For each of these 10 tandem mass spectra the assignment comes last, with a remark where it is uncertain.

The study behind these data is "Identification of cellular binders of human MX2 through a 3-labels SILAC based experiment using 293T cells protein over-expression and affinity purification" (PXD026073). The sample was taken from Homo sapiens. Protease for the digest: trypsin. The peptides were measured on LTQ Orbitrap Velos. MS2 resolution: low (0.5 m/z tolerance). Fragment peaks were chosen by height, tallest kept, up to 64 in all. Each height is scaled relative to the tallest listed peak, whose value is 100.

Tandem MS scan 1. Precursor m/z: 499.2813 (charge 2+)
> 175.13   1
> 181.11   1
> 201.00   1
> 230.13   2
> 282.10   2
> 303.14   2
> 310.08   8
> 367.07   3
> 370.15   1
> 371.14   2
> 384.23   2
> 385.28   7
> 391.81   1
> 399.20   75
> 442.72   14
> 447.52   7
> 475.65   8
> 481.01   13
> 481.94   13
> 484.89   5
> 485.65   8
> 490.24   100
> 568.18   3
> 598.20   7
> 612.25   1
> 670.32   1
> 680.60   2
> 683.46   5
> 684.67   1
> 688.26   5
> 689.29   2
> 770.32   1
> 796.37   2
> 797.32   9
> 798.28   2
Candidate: ISPK[+4.0251]EEER[+6.0201] [0.99]
Elemental formula: C35[13C]6H66[2H]4N12O16
Ion assignments:
> 175.13   1 none
> 181.11   1 none
> 201.00   1 none
> 230.13   2 none
> 282.10   2 none
> 303.14   2 none
> 310.08   8 y_2+
> 367.07   3 none
> 370.15   1 none
> 371.14   2 none
> 384.23   2 none
> 385.28   7 none
> 391.81   1 none
> 399.20   75 y_6++
> 442.72   14 y_7++
> 447.52   7 none
> 475.65   8 none
> 481.01   13 none
> 481.94   13 none
> 484.89   5 none
> 485.65   8 none
> 490.24   100 prec-H2O++
> 568.18   3 y_4+
> 598.20   7 none
> 612.25   1 none
> 670.32   1 none
> 680.60   2 none
> 683.46   5 y_5-NH3+
> 684.67   1 none
> 688.26   5 b_6+
> 689.29   2 b_6+ isotope
> 770.32   1 none
> 796.37   2 none
> 797.32   9 y_6+
> 798.28   2 y_6+ isotope

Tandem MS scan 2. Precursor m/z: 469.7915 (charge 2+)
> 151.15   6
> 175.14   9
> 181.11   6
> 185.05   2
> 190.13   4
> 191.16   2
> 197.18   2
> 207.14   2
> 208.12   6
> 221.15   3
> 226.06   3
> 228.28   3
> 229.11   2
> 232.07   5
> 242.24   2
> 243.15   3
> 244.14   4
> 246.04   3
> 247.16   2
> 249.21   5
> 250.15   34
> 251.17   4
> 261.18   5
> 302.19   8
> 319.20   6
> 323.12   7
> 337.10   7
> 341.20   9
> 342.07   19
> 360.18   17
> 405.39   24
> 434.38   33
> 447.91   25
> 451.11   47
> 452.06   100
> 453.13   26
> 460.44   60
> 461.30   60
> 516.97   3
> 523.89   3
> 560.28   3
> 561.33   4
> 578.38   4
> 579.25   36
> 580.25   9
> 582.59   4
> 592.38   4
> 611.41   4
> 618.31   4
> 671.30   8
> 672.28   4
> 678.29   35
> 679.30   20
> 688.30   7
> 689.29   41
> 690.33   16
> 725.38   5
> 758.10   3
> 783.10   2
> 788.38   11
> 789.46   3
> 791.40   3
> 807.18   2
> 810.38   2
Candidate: AGK[+4.0251]VEAEVK[+4.0251] [0.99]
Elemental formula: C40H63[2H]8N11O14
Ion assignments:
> 151.15   6 y_1+
> 175.14   9 none
> 181.11   6 none
> 185.05   2 none
> 190.13   4 none
> 191.16   2 none
> 197.18   2 none
> 207.14   2 none
> 208.12   6 none
> 221.15   3 none
> 226.06   3 none
> 228.28   3 none
> 229.11   2 none
> 232.07   5 none
> 242.24   2 none
> 243.15   3 b_3-H2O+
> 244.14   4 b_3-NH3+
> 246.04   3 none
> 247.16   2 none
> 249.21   5 none
> 250.15   34 y_2+
> 251.17   4 none
> 261.18   5 b_3+
> 302.19   8 none
> 319.20   6 none
> 323.12   7 none
> 337.10   7 none
> 341.20   9 none
> 342.07   19 b_4-H2O+
> 360.18   17 b_4+
> 405.39   24 none
> 434.38   33 y_8++
> 447.91   25 none
> 451.11   47 none
> 452.06   100 none
> 453.13   26 none
> 460.44   60 prec-H2O++
> 461.30   60 none
> 516.97   3 none
> 523.89   3 none
> 560.28   3 b_6+
> 561.33   4 y_5-H2O+
> 578.38   4 none
> 579.25   36 y_5+
> 580.25   9 y_5+ isotope
> 582.59   4 none
> 592.38   4 none
> 611.41   4 none
> 618.31   4 none
> 671.30   8 b_7-H2O+
> 672.28   4 none
> 678.29   35 y_6+
> 679.30   20 y_6+ isotope
> 688.30   7 none
> 689.29   41 b_7+
> 690.33   16 b_7+ isotope
> 725.38   5 none
> 758.10   3 none
> 783.10   2 none
> 788.38   11 b_8+
> 789.46   3 b_8+ isotope
> 791.40   3 none
> 807.18   2 none
> 810.38   2 y_7+

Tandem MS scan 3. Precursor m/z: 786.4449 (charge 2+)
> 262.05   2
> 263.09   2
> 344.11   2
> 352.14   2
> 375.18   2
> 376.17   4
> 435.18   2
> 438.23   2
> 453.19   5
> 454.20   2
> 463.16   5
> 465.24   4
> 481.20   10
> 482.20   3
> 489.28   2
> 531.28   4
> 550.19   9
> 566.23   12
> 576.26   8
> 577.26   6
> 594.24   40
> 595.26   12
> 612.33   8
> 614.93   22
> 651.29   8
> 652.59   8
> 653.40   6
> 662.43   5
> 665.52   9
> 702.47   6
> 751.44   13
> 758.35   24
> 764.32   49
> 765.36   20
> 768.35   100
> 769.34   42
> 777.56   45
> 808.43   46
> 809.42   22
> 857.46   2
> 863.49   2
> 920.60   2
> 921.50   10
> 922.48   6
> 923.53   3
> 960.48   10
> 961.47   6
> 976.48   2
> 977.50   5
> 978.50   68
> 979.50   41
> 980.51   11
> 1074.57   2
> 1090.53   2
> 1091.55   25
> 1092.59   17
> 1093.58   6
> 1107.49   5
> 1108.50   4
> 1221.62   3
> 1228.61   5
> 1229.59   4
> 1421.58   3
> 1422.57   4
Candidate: GGQTHLGLPVFNTVK[+4.0251] [0.99]
Elemental formula: C71H110[2H]4N20O20
Ion assignments:
> 262.05   2 none
> 263.09   2 none
> 344.11   2 b_4+
> 352.14   2 none
> 375.18   2 none
> 376.17   4 none
> 435.18   2 none
> 438.23   2 none
> 453.19   5 a_5+
> 454.20   2 none
> 463.16   5 b_5-H2O+
> 465.24   4 y_4+
> 481.20   10 b_5+
> 482.20   3 b_5+ isotope
> 489.28   2 none
> 531.28   4 none
> 550.19   9 none
> 566.23   12 a_6+
> 576.26   8 b_6-H2O+
> 577.26   6 none
> 594.24   40 b_6+
> 595.26   12 none
> 612.33   8 y_5+
> 614.93   22 y_11++
> 651.29   8 b_7+
> 652.59   8 none
> 653.40   6 none
> 662.43   5 none
> 665.52   9 y_12++
> 702.47   6 none
> 751.44   13 none
> 758.35   24 y_14++
> 764.32   49 b_8+
> 765.36   20 b_8+ isotope
> 768.35   100 none
> 769.34   42 none
> 777.56   45 prec-H2O++
> 808.43   46 y_7+
> 809.42   22 y_7+ isotope
> 857.46   2 none
> 863.49   2 none
> 920.60   2 none
> 921.50   10 y_8+
> 922.48   6 y_8+ isotope
> 923.53   3 none
> 960.48   10 b_10+
> 961.47   6 none
> 976.48   2 none
> 977.50   5 none
> 978.50   68 y_9+
> 979.50   41 y_9+ isotope
> 980.51   11 none
> 1074.57   2 y_10-NH3+
> 1090.53   2 b_11-NH3+
> 1091.55   25 y_10+
> 1092.59   17 y_10+ isotope
> 1093.58   6 none
> 1107.49   5 b_11+
> 1108.50   4 b_11+ isotope
> 1221.62   3 b_12+
> 1228.61   5 y_11+
> 1229.59   4 y_11+ isotope
> 1421.58   3 b_14+
> 1422.57   4 b_14+ isotope

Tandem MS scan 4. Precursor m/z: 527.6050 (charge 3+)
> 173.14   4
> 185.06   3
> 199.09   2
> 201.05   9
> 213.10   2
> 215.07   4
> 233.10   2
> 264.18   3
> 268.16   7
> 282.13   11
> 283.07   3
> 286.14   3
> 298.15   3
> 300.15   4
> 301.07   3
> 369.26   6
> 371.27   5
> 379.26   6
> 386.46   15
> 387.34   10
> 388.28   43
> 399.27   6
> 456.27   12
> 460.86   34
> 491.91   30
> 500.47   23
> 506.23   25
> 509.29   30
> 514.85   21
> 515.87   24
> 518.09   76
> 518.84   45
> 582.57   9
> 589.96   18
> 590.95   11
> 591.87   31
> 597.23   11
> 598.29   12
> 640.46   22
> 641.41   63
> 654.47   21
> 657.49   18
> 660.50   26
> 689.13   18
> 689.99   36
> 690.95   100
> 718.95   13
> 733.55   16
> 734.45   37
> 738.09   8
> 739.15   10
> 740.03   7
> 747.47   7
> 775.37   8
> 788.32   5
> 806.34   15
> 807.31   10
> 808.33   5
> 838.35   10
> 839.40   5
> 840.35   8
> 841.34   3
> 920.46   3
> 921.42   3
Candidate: LSVVEYDPGTHDLK[+8.0142] [0.99]
Elemental formula: C64[13C]6H109N15[15N]2O24
Ion assignments:
> 173.14   4 a_2+
> 185.06   3 none
> 199.09   2 none
> 201.05   9 b_2+
> 213.10   2 none
> 215.07   4 none
> 233.10   2 none
> 264.18   3 none
> 268.16   7 y_2+
> 282.13   11 b_3-H2O+
> 283.07   3 none
> 286.14   3 none
> 298.15   3 none
> 300.15   4 b_3+
> 301.07   3 none
> 369.26   6 none
> 371.27   5 a_4+
> 379.26   6 none
> 386.46   15 none
> 387.34   10 none
> 388.28   43 y_7++
> 399.27   6 b_4+
> 456.27   12 none
> 460.86   34 y_12+++
> 491.91   30 none
> 500.47   23 none
> 506.23   25 none
> 509.29   30 none
> 514.85   21 none
> 515.87   24 none
> 518.09   76 none
> 518.84   45 none
> 582.57   9 none
> 589.96   18 none
> 590.95   11 none
> 591.87   31 y_10++
> 597.23   11 none
> 598.29   12 none
> 640.46   22 none
> 641.41   63 y_11++
> 654.47   21 none
> 657.49   18 b_12++
> 660.50   26 none
> 689.13   18 none
> 689.99   36 none
> 690.95   100 y_12++
> 718.95   13 none
> 733.55   16 none
> 734.45   37 y_13++
> 738.09   8 none
> 739.15   10 none
> 740.03   7 none
> 747.47   7 none
> 775.37   8 y_7+
> 788.32   5 none
> 806.34   15 b_7+
> 807.31   10 b_7+ isotope
> 808.33   5 none
> 838.35   10 none
> 839.40   5 none
> 840.35   8 none
> 841.34   3 none
> 920.46   3 none
> 921.42   3 none

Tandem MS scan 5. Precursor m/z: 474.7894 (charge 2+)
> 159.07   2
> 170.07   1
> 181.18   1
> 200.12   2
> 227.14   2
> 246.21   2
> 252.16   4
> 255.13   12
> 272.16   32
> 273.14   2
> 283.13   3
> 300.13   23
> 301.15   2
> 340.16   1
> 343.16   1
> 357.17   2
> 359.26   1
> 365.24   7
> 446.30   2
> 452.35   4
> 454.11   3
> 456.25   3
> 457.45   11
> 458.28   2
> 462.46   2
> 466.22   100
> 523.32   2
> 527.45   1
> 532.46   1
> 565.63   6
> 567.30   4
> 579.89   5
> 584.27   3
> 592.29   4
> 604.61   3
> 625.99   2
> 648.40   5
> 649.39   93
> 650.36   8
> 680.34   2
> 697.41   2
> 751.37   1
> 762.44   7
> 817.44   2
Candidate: WLGNLLAR[+6.0201] [0.99]
Elemental formula: C38[13C]6H71N13O10
Ion assignments:
> 159.07   2 none
> 170.07   1 none
> 181.18   1 none
> 200.12   2 none
> 227.14   2 none
> 246.21   2 none
> 252.16   4 y_2+
> 255.13   12 none
> 272.16   32 a_2+
> 273.14   2 none
> 283.13   3 b_2-NH3+
> 300.13   23 b_2+
> 301.15   2 none
> 340.16   1 none
> 343.16   1 none
> 357.17   2 none
> 359.26   1 none
> 365.24   7 y_3+
> 446.30   2 none
> 452.35   4 none
> 454.11   3 b_4-NH3+
> 456.25   3 none
> 457.45   11 none
> 458.28   2 none
> 462.46   2 none
> 466.22   100 prec-H2O++
> 523.32   2 none
> 527.45   1 none
> 532.46   1 none
> 565.63   6 none
> 567.30   4 b_5-NH3+
> 579.89   5 none
> 584.27   3 b_5+
> 592.29   4 y_5+
> 604.61   3 none
> 625.99   2 none
> 648.40   5 none
> 649.39   93 y_6+
> 650.36   8 y_6+ isotope
> 680.34   2 b_6-NH3+
> 697.41   2 b_6+
> 751.37   1 none
> 762.44   7 y_7+
> 817.44   2 none

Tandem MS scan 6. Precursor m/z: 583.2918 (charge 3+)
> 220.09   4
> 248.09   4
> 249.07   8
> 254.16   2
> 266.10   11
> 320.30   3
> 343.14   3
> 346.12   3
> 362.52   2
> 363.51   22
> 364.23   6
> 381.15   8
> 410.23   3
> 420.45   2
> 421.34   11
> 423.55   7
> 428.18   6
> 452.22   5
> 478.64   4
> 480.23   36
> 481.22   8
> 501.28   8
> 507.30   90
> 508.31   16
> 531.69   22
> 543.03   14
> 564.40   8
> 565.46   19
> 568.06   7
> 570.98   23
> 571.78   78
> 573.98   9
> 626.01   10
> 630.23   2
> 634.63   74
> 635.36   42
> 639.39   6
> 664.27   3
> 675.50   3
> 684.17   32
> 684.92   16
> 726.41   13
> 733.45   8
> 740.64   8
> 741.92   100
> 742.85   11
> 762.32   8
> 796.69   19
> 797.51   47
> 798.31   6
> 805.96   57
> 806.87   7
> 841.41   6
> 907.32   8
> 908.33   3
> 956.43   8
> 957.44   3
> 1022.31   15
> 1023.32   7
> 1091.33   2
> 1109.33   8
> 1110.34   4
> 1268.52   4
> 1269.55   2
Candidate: HQDVPSQDDSK[+4.0251]PTQR[+6.0201] [0.99]
Elemental formula: C64[13C]6H108[2H]4N24O28
Ion assignments:
> 220.09   4 none
> 248.09   4 b_2-H2O+
> 249.07   8 b_2-NH3+
> 254.16   2 y_4++
> 266.10   11 b_2+
> 320.30   3 y_5++
> 343.14   3 none
> 346.12   3 none
> 362.52   2 none
> 363.51   22 none
> 364.23   6 none
> 381.15   8 b_3+
> 410.23   3 y_3+
> 420.45   2 none
> 421.34   11 y_7++
> 423.55   7 none
> 428.18   6 none
> 452.22   5 a_4+
> 478.64   4 y_8++
> 480.23   36 b_4+
> 481.22   8 b_4+ isotope
> 501.28   8 none
> 507.30   90 y_4+
> 508.31   16 y_4+ isotope
> 531.69   22 none
> 543.03   14 y_9++
> 564.40   8 none
> 565.46   19 none
> 568.06   7 none
> 570.98   23 none
> 571.78   78 none
> 573.98   9 none
> 626.01   10 y_11-H2O++
> 630.23   2 none
> 634.63   74 y_11++
> 635.36   42 none
> 639.39   6 y_5+
> 664.27   3 b_6+
> 675.50   3 y_12-H2O++
> 684.17   32 y_12++
> 684.92   16 none
> 726.41   13 y_6+
> 733.45   8 none
> 740.64   8 none
> 741.92   100 y_13++
> 742.85   11 none
> 762.32   8 none
> 796.69   19 none
> 797.51   47 none
> 798.31   6 none
> 805.96   57 y_14++
> 806.87   7 none
> 841.41   6 y_7+
> 907.32   8 b_8+
> 908.33   3 b_8+ isotope
> 956.43   8 y_8+
> 957.44   3 y_8+ isotope
> 1022.31   15 b_9+
> 1023.32   7 b_9+ isotope
> 1091.33   2 b_10-H2O+
> 1109.33   8 b_10+
> 1110.34   4 b_10+ isotope
> 1268.52   4 y_11+
> 1269.55   2 y_11+ isotope

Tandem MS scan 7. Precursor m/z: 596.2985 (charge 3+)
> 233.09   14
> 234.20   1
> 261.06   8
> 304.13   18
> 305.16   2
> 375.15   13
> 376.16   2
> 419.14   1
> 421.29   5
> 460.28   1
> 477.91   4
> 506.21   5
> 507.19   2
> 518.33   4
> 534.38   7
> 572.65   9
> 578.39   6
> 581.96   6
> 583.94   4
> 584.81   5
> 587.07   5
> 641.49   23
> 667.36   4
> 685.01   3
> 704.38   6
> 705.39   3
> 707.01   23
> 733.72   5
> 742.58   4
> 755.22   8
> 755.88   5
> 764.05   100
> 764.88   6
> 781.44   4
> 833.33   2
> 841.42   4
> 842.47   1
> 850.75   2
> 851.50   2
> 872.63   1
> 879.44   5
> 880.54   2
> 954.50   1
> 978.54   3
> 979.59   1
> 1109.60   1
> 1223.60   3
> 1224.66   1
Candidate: [+26.0157]-AYNMVDIIHSVVDER [0.85]; else anything else [0.15]
Ion assignments:
> 233.09   14 a_2+
> 234.20   1 none
> 261.06   8 b_2+
> 304.13   18 y_2+
> 305.16   2 none
> 375.15   13 b_3+
> 376.16   2 b_3+ isotope
> 419.14   1 none
> 421.29   5 y_7++
> 460.28   1 none
> 477.91   4 y_8++
> 506.21   5 b_4+
> 507.19   2 b_4+ isotope
> 518.33   4 y_4+
> 534.38   7 y_9++
> 572.65   9 none
> 578.39   6 none
> 581.96   6 none
> 583.94   4 none
> 584.81   5 none
> 587.07   5 none
> 641.49   23 y_11++
> 667.36   4 none
> 685.01   3 b_12++
> 704.38   6 y_6+
> 705.39   3 y_6+ isotope
> 707.01   23 y_12++
> 733.72   5 none
> 742.58   4 b_13++
> 755.22   8 y_13-H2O++ or y_13-NH3++
> 755.88   5 none
> 764.05   100 y_13++
> 764.88   6 none
> 781.44   4 none
> 833.33   2 b_7+
> 841.42   4 y_7+
> 842.47   1 y_7+ isotope
> 850.75   2 none
> 851.50   2 none
> 872.63   1 none
> 879.44   5 none
> 880.54   2 none
> 954.50   1 y_8+
> 978.54   3 none
> 979.59   1 none
> 1109.60   1 none
> 1223.60   3 none
> 1224.66   1 none

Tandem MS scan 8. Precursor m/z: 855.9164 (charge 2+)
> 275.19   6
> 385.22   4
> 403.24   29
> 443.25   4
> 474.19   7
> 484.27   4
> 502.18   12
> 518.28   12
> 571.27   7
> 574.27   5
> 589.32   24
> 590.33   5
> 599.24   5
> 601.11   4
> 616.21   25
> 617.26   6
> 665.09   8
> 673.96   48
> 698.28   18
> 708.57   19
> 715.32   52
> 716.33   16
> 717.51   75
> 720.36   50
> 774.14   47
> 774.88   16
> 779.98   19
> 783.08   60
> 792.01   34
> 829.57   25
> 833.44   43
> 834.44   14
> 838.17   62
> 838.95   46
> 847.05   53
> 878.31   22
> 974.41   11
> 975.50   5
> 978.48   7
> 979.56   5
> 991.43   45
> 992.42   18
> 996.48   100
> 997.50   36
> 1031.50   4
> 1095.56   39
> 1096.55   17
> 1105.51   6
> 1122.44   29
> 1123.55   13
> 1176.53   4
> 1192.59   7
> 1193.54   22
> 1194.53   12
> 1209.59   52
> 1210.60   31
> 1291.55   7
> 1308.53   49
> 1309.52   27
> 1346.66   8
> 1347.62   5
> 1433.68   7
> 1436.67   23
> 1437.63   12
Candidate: YNSHNVYIMADKQK [0.99]
Elemental formula: C75H115N21O23S | Termini: one end was not made by the enzyme
Ion assignments:
> 275.19   6 y_2+
> 385.22   4 y_3-H2O+
> 403.24   29 y_3+
> 443.25   4 none
> 474.19   7 a_4+
> 484.27   4 b_4-H2O+
> 502.18   12 b_4+
> 518.28   12 y_4+
> 571.27   7 y_5-H2O+
> 574.27   5 none
> 589.32   24 y_5+
> 590.33   5 y_5+ isotope
> 599.24   5 b_5-NH3+
> 601.11   4 none
> 616.21   25 b_5+
> 617.26   6 b_5+ isotope
> 665.09   8 none
> 673.96   48 y_11++
> 698.28   18 b_6-NH3+
> 708.57   19 y_12-H2O++
> 715.32   52 b_6+
> 716.33   16 b_6+ isotope
> 717.51   75 y_12++
> 720.36   50 y_6+
> 774.14   47 none
> 774.88   16 y_13++
> 779.98   19 none
> 783.08   60 b_13++
> 792.01   34 none
> 829.57   25 none
> 833.44   43 y_7+
> 834.44   14 y_7+ isotope
> 838.17   62 none
> 838.95   46 none
> 847.05   53 prec-H2O++
> 878.31   22 b_7+
> 974.41   11 b_8-NH3+
> 975.50   5 b_8-NH3+ isotope
> 978.48   7 y_8-H2O+
> 979.56   5 none
> 991.43   45 b_8+
> 992.42   18 b_8+ isotope
> 996.48   100 y_8+
> 997.50   36 y_8+ isotope
> 1031.50   4 none
> 1095.56   39 y_9+
> 1096.55   17 y_9+ isotope
> 1105.51   6 b_9-NH3+
> 1122.44   29 b_9+
> 1123.55   13 b_9+ isotope
> 1176.53   4 b_10-NH3+
> 1192.59   7 y_10-NH3+
> 1193.54   22 b_10+
> 1194.53   12 b_10+ isotope
> 1209.59   52 y_10+
> 1210.60   31 y_10+ isotope
> 1291.55   7 b_11-NH3+
> 1308.53   49 b_11+
> 1309.52   27 b_11+ isotope
> 1346.66   8 y_11+
> 1347.62   5 y_11+ isotope
> 1433.68   7 y_12+
> 1436.67   23 b_12+
> 1437.63   12 b_12+ isotope

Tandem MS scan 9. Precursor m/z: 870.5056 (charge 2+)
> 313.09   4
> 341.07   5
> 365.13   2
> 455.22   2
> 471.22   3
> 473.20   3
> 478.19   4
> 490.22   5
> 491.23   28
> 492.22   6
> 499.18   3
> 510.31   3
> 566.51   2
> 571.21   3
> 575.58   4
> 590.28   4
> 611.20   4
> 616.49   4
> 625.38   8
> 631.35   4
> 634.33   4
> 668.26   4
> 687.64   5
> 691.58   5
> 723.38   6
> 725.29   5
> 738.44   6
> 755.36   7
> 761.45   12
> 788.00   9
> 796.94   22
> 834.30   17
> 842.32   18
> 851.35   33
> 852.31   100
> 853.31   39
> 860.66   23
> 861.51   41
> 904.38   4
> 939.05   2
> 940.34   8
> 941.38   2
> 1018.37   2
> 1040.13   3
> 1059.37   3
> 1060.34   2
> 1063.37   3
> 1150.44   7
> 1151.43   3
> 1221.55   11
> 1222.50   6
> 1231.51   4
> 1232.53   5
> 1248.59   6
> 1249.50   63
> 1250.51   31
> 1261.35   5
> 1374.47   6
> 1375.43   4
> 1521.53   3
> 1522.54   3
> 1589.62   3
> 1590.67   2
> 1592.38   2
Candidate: R[+6.0201]PPAAPENTPLVPSGVK[+4.0251] [0.30]; else anything else [0.70]
Ion assignments:
> 313.09   4 none
> 341.07   5 none
> 365.13   2 none
> 455.22   2 none
> 471.22   3 a_5+
> 473.20   3 y_5-H2O+
> 478.19   4 none
> 490.22   5 none
> 491.23   28 y_5+
> 492.22   6 y_5+ isotope
> 499.18   3 b_5+
> 510.31   3 none
> 566.51   2 none
> 571.21   3 none
> 575.58   4 none
> 590.28   4 y_6+
> 611.20   4 none
> 616.49   4 none
> 625.38   8 none
> 631.35   4 none
> 634.33   4 none
> 668.26   4 none
> 687.64   5 none
> 691.58   5 none
> 723.38   6 none
> 725.29   5 b_7+
> 738.44   6 none
> 755.36   7 none
> 761.45   12 none
> 788.00   9 none
> 796.94   22 none
> 834.30   17 none
> 842.32   18 none
> 851.35   33 none
> 852.31   100 none
> 853.31   39 none
> 860.66   23 none
> 861.51   41 prec-H2O++
> 904.38   4 none
> 939.05   2 none
> 940.34   8 b_9+
> 941.38   2 b_9+ isotope
> 1018.37   2 none
> 1040.13   3 none
> 1059.37   3 none
> 1060.34   2 none
> 1063.37   3 none
> 1150.44   7 b_11+
> 1151.43   3 b_11+ isotope
> 1221.55   11 a_12+
> 1222.50   6 none
> 1231.51   4 b_12-H2O+
> 1232.53   5 b_12-NH3+
> 1248.59   6 none
> 1249.50   63 b_12+
> 1250.51   31 b_12+ isotope
> 1261.35   5 none
> 1374.47   6 none
> 1375.43   4 none
> 1521.53   3 none
> 1522.54   3 none
> 1589.62   3 b_16+
> 1590.67   2 b_16+ isotope
> 1592.38   2 none

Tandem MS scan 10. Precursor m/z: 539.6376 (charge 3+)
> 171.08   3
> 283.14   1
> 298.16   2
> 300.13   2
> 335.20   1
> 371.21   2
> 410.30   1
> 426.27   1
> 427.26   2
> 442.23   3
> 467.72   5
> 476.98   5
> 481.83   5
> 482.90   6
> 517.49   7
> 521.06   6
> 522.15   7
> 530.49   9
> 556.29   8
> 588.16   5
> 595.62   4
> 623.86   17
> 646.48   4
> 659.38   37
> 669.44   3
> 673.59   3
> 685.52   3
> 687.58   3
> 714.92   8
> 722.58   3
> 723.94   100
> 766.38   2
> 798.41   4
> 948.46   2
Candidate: GLEAAQIK[+8.0142]ELEELR[+10.0083] [0.99]
Elemental formula: C57[13C]12H119N13[15N]6O24
Ion assignments:
> 171.08   3 b_2+
> 283.14   1 none
> 298.16   2 y_2+
> 300.13   2 b_3+
> 335.20   1 none
> 371.21   2 b_4+
> 410.30   1 none
> 426.27   1 none
> 427.26   2 y_3+
> 442.23   3 b_5+
> 467.72   5 y_7++
> 476.98   5 none
> 481.83   5 none
> 482.90   6 none
> 517.49   7 none
> 521.06   6 none
> 522.15   7 none
> 530.49   9 none
> 556.29   8 y_4+
> 588.16   5 none
> 595.62   4 none
> 623.86   17 y_10++
> 646.48   4 none
> 659.38   37 y_11++
> 669.44   3 y_5+
> 673.59   3 none
> 685.52   3 none
> 687.58   3 none
> 714.92   8 y_12-H2O++
> 722.58   3 none
> 723.94   100 y_12++
> 766.38   2 none
> 798.41   4 y_6+
> 948.46   2 b_9+